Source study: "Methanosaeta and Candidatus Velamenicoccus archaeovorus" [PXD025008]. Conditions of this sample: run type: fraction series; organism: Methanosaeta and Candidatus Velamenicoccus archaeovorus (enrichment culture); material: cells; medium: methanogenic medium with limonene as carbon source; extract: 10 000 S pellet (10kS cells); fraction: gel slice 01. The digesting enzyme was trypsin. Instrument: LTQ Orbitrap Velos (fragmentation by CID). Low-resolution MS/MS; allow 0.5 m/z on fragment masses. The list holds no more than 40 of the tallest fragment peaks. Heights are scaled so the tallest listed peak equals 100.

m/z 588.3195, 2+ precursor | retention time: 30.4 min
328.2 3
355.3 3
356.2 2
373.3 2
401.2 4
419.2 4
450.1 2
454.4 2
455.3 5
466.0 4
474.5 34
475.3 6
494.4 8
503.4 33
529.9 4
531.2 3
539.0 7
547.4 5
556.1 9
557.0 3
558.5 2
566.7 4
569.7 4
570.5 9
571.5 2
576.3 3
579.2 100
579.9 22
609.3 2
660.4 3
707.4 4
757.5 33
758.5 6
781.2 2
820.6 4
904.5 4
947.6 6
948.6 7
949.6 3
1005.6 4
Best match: VATM[+15.9949]PTILGEK (0.98)
Modified residues: oxidation on M4 | Molecular formula: C51H90N12O17S | Precursor mass error: -2.0 ppm | Bond coverage: 5 of 10 | Order taken from the database: T6-K11
Fragment ions: y6+ 660.4, y7+ 757.5, y8+ 904.5, y9+ 1005.6, y9++ 503.4, y10++ 539.0, b4+ 419.2, y9-H2O++ 494.4, b4-H2O+ 401.2, precursor-H2O++ 579.2, y7+ isotope 758.5